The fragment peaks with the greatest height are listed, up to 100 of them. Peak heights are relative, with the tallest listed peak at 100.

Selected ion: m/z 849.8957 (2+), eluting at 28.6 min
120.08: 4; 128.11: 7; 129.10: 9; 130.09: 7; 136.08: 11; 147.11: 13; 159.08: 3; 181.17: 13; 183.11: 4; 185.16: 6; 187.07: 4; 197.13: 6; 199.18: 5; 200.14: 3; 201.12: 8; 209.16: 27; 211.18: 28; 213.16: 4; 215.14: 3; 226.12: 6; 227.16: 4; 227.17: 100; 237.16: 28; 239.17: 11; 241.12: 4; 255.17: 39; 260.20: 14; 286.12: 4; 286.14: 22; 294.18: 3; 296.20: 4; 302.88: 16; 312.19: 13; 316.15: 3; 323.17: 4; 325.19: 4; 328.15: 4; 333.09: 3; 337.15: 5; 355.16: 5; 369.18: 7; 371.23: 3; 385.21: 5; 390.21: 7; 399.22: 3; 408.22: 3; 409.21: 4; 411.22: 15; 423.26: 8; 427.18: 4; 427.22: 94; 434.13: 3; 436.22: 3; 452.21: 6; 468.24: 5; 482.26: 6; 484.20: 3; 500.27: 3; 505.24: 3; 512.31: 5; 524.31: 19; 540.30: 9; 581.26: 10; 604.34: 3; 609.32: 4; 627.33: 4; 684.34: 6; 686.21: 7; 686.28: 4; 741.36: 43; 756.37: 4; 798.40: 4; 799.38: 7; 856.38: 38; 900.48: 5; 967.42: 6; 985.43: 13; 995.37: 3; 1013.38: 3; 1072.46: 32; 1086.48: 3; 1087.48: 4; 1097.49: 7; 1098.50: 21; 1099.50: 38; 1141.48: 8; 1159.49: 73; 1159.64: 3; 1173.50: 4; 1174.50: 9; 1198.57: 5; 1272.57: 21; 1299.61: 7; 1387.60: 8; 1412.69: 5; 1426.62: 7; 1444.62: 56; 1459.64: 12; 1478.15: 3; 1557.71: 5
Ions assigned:
147.11,y1
260.20,y2
423.26,y3
524.31,y4
684.34,y5
741.36,y6
856.38,y7
985.43,y8
1072.46,y9
1159.49,y10
1272.57,y11
1387.60,y12
1444.62,y13
1557.71,y14
255.17,b2
312.19,b3
427.22,b4
540.30,b5
627.33,b6
129.10,y1-H2O
130.09,y1-NH3
967.42,y8-H2O
1141.48,y10-H2O
1426.62,y13-H2O
237.16,b2-H2O
294.18,b3-H2O
409.21,b4-H2O
609.32,b6-H2O
227.17,a2
399.22,a4
512.31,a5
183.11,internal LS-H2O
201.12,internal LS
286.14,internal LGD
316.15,internal DLS
333.09,internal DGC[Carbamidomethyl]
434.13,internal DGC[Carbamidomethyl]T
136.08,Y immonium
Best hit: [Acetyl]-VLGDLSSEDGC[Carbamidomethyl]TYLK, fair

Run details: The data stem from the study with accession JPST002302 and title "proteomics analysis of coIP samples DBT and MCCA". The sample analysed here came from Mus musculus. Recorded for this sample: genotype: wild type; treatment: anti-MCCA antibody pull-down. Cleaved with trypsin. Fragmentation by HCD; spectra measured on Q Exactive.